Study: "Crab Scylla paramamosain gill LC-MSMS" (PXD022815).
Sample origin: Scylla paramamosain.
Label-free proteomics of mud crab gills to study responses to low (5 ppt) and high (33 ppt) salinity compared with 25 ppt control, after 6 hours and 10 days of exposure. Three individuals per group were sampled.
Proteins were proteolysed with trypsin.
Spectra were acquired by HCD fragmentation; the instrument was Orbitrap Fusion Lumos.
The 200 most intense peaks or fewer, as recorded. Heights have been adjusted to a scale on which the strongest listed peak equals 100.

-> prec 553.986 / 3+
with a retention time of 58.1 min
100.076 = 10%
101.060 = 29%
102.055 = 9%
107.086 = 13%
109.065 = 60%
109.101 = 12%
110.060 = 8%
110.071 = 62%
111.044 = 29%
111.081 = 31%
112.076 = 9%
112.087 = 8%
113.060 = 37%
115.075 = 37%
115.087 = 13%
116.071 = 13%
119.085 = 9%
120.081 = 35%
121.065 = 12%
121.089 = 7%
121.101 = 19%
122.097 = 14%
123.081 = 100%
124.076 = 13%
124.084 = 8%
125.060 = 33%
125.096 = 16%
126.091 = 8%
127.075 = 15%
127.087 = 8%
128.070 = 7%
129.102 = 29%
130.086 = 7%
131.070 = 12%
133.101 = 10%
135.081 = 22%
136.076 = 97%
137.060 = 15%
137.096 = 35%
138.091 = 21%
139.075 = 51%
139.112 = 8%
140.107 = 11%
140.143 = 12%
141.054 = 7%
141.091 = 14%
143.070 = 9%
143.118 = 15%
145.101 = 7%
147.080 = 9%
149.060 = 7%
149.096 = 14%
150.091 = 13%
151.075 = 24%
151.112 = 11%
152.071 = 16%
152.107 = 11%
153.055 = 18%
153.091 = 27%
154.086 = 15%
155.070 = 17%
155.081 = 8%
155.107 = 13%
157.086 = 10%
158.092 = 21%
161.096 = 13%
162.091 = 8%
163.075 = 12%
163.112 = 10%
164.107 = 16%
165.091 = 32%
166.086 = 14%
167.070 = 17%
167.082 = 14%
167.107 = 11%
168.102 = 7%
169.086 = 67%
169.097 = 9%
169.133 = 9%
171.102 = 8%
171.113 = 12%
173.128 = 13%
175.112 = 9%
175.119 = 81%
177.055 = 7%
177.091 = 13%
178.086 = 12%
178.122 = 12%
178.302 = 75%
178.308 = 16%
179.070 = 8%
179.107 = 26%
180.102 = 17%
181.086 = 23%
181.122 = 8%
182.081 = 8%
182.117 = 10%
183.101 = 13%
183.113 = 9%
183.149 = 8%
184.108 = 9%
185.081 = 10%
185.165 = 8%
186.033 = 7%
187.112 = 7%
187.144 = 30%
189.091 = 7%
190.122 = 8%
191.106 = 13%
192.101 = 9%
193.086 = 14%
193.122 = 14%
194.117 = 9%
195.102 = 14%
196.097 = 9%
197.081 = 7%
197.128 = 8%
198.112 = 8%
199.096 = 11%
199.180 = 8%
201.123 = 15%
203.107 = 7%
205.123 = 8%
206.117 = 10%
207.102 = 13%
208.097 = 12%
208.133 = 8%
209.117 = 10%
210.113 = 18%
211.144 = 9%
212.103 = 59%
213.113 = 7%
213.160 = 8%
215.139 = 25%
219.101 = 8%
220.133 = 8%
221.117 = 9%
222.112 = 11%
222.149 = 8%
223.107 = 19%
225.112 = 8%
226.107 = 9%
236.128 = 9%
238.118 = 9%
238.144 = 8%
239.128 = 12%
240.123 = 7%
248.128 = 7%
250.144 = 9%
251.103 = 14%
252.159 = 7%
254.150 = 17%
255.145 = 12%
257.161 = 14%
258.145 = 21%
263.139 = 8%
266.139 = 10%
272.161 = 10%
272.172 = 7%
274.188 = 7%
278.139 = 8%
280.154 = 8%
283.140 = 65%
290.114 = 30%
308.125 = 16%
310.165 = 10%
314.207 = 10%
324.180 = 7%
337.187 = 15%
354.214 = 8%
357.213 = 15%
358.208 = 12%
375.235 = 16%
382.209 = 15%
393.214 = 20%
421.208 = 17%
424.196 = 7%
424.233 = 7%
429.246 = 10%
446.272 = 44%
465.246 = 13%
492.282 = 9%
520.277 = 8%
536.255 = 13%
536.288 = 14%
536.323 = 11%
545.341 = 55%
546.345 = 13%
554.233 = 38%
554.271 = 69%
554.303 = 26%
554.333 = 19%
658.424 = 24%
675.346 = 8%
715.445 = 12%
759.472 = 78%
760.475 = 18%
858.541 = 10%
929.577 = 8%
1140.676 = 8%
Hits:
1. YSGLVPNAVTLVATVR, high
Mods: none
Molecular formula: C75H126N20O22
Calculated mass: 1658.9356 Da
Cleavages seen: 13 of 15
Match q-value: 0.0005
Source protein: C-1-tetrahydrofolate synthase, cytoplasmic (O3P69_012202, A0AAW0TC43)
Organism: Scylla paramamosain
Observed mass: 1658.936 Da
Peak identities: Imm-R-NH3 112.087, Imm-Y 136.076, y1-NH3 158.092, y1 175.119, a2 223.107, b2 251.103, internal-AVT-H2O 254.150, y2-NH3 257.161, internal-SGL 258.145, internal-AVT 272.161, y2 274.188, internal-PNA 283.140, b3-H2O 290.114, b3 308.125, internal-VTL 314.207, internal-SGLV 357.213, y3-NH3 358.208, y3 375.235, internal-VPNA 382.209, a4 393.214, b4 421.208, y4-NH3 429.246, y4 446.272, a5 492.282, b5 520.277, y5 545.341, y5 iso1 546.345, y6 658.424, y7 759.472, y7 iso1 760.475, y8 858.541, y9 929.577, y11 1140.676